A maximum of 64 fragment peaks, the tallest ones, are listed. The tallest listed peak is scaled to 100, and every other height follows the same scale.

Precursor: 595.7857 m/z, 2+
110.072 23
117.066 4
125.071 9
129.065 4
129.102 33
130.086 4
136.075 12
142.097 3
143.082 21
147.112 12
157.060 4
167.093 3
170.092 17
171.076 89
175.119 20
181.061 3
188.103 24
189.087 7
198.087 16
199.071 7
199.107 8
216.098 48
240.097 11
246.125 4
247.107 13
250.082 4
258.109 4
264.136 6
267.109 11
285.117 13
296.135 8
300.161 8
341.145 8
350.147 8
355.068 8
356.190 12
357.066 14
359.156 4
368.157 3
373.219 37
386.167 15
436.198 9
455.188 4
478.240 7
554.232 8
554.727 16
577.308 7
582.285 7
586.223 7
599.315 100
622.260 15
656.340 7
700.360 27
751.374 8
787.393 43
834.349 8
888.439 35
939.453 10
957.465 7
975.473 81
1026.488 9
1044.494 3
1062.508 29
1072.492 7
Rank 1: (+57.02)-ASSTSTPEPTR [strong]
Elemental formula: C47H79N15O21 | Precursor mass error: -0.5 ppm | Protein: Protein enabled homolog (ENAH, Q8N8S7) | Protein positions: 484-494 | Organism: Homo sapiens | Observed mass: 1189.557 Da
What each peak is:
m/z 129.065: b1
m/z 171.076: internal ST-H2O
m/z 175.119: y1
m/z 188.103: a2
m/z 189.087: internal ST
m/z 198.087: b2-H2O
m/z 199.107: internal TP
m/z 216.098: b2
m/z 285.117: b3-H2O
m/z 300.161: y5++
m/z 356.190: y3-NH3
m/z 373.219: y3
m/z 386.167: b4-H2O
m/z 582.285: y5-NH3
m/z 599.315: y5
m/z 700.360: y6
m/z 787.393: y7
m/z 888.439: y8
m/z 957.465: y9-H2O
m/z 975.473: y9
m/z 1044.494: y10-H2O
m/z 1062.508: y10

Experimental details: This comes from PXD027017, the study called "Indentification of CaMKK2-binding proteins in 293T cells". Sample species: Homo sapiens. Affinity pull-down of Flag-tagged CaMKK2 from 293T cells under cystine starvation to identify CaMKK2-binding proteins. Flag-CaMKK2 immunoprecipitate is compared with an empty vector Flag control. Sample details: strain: HEK293T; material: cells; genotype: Flag empty vector; treatment: pull-down control (Flag empty vector); extract: anti-Flag immunoprecipitate. The digest was prepared with trypsin. Spectra were recorded on Q Exactive using HCD fragmentation.